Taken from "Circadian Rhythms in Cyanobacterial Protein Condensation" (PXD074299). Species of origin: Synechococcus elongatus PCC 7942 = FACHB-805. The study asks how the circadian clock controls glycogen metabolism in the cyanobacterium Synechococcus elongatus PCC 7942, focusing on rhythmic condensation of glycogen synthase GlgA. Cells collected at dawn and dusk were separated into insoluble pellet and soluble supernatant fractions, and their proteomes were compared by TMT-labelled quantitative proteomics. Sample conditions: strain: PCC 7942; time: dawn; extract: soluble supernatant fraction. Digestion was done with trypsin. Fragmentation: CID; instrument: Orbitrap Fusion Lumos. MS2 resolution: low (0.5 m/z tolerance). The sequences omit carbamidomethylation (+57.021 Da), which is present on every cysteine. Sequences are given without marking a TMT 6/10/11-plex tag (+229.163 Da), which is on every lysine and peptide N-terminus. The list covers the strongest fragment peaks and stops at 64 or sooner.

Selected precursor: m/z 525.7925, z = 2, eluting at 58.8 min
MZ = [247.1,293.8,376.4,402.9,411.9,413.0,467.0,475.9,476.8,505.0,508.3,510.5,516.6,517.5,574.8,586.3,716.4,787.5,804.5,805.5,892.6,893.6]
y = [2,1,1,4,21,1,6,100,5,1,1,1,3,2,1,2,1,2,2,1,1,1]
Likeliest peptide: FVVEGDR
Estimated confidence: 60%
Competing matches: none
Measured neutral mass: 1049.570 Da
Labelled peaks:
y4 or b2: 475.9
precursor-H2O²⁺: 516.6